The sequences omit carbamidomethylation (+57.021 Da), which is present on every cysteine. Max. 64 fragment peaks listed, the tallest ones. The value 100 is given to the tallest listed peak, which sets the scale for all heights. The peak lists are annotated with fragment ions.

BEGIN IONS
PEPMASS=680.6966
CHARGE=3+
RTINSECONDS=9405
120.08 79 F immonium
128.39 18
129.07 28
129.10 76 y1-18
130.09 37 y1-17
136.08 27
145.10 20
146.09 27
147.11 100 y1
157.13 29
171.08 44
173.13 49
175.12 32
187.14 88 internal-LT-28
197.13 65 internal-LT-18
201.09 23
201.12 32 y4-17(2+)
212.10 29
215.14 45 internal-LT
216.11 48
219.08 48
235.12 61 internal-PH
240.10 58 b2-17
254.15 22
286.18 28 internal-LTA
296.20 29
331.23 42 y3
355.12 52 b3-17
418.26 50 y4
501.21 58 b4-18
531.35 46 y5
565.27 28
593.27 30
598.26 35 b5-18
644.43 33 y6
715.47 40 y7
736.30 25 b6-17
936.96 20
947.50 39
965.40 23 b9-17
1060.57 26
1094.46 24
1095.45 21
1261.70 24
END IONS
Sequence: QQDFPHATGELTALLSAIK - 0.90
Calculated mass: 2039.0688 Da; Matched intensity: 61%; Bonds covered: 6 of 18; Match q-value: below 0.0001

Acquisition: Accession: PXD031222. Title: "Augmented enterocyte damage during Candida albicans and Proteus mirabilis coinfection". Species in the dataset: Candida albicans and Proteus mirabilis HI4320. Protease: trypsin. Acquisition was done on Q Exactive HF.